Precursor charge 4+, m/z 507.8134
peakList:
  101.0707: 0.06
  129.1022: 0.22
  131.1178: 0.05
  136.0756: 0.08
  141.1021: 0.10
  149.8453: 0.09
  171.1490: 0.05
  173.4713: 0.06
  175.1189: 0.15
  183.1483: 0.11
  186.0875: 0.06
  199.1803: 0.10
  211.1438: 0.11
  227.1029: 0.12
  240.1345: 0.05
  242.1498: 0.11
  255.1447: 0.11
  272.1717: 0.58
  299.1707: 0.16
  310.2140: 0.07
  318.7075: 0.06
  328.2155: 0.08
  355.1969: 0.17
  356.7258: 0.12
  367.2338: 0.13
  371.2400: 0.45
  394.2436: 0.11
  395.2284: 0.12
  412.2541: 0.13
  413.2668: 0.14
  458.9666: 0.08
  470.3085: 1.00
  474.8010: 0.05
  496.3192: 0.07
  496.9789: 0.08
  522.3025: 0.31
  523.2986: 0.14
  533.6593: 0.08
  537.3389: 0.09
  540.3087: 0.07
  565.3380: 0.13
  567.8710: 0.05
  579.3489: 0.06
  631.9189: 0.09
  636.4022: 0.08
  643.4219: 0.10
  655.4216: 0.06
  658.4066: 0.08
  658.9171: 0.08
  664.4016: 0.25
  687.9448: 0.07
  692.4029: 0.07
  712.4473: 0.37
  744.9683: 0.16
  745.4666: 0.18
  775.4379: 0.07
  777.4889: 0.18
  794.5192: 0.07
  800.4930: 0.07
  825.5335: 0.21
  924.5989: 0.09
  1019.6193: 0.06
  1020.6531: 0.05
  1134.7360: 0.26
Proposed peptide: QGLLQPEKPIVLK[+114.0429]VVPR
Confidence: 50%
Could also be: QGILQPEKPIVLK[+114.0429]VVPR (50%)
Assigned peaks under the best match:
101.0707 → a1+
175.1189 → y1+
183.1483 → int PI-CO
186.0875 → b2+
211.1438 → int PI
227.1029 → int PE
242.1498 → int LQ
255.1447 → y2-NH3+
272.1717 → y2+
299.1707 → b3+
310.2140 → int PIV
355.1969 → int PEK
356.7258 → y5++
371.2400 → y3+
394.2436 → b4-H2O+
395.2284 → b4-NH3+
412.2541 → b4+
413.2668 → y6++
470.3085 → y4+
496.9789 → y12+++
522.3025 → b5-H2O+
540.3087 → b5+
565.3380 → int PEKPI
567.8710 → y9++
631.9189 → y10++
664.4016 → int PEKPIV
712.4473 → y5+
744.9683 → y12++
745.4666 → y12++ iso1
825.5335 → y6+
924.5989 → y7+
1020.6531 → y8-NH3+
1134.7360 → y9+

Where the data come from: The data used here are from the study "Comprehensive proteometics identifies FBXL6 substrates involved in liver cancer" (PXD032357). In terms of species, the sample is from Mus musculus. Conditions of this sample: material: liver tissue; health: tumour-adjacent tissue. The proteins underwent trypsin digestion. Fragment spectra were generated by HCD and measured on Orbitrap Fusion.